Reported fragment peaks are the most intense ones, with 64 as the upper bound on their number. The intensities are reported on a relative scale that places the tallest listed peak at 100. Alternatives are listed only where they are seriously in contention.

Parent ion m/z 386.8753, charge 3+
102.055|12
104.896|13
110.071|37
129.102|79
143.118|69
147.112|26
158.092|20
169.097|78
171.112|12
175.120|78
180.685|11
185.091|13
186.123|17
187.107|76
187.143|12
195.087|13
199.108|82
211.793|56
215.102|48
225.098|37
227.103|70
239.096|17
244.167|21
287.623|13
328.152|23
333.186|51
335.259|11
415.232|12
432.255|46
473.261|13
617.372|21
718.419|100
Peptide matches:
#1 VDPETGKVTGR (99%)
Mods: none
Intensity explained: 41%
Bond coverage: 6 of 10
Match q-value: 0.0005
Protein: DNA-directed RNA polymerase subunit beta (rpoB, P37870)
Position in protein: 550-560
Species: Bacillus subtilis
Neutral mass: 1157.604 Da
Marked peaks:
mz,ion
718.419,y7
175.120,y1
187.107,a2
333.186,y3
215.102,b2
432.255,y4
328.152,int(PET)
617.372,y6
158.092,y1-NH3
102.055,imm. E
415.232,y4-NH3

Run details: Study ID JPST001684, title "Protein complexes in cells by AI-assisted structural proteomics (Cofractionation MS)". The analysed material came from Bacillus subtilis subsp. subtilis str. 168. Sample conditions: strain: 168. Peptides were generated by digestion with trypsin. Acquisition instrument: Q Exactive.